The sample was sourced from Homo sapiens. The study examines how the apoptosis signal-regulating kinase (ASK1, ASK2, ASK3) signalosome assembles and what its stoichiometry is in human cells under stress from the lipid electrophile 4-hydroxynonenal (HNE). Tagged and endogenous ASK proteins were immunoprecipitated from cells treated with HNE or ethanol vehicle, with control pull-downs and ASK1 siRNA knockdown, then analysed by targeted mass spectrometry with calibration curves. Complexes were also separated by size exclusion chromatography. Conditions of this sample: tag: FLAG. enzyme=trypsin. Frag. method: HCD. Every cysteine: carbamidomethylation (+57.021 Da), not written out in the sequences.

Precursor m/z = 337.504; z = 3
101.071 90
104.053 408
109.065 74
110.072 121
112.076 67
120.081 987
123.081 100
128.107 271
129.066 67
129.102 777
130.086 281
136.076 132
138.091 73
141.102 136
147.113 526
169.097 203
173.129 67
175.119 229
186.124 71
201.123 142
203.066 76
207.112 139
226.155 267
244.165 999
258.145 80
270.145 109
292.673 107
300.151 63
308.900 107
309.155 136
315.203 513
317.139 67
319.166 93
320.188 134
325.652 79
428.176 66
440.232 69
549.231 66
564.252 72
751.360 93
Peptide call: MKSDSFAPK
Estimated probability: 0.99
Mods: none
Calculated mass: 1009.4903 Da
Matched intensity: 66%
Cleavages seen: 6 of 8
Protein match: Thyroid hormone receptor-associated protein 3 (THRAP3, Q9Y2W1)
Taxon: Homo sapiens
Neutral mass: 1009.490 Da
Order not shown by the fragments: S3-S5
Annotation: immonium M (104.05), immonium F (120.08), y1-H2O (129.10), y1-NH3 (130.09), int(AP-CO) (141.10), y1 (147.11), int(AP) (169.10), int(SD) (203.07), y2-H2O (226.16), y2 (244.17), y3 (315.20), y8++ (440.23), b5 (549.23), y7 (751.36)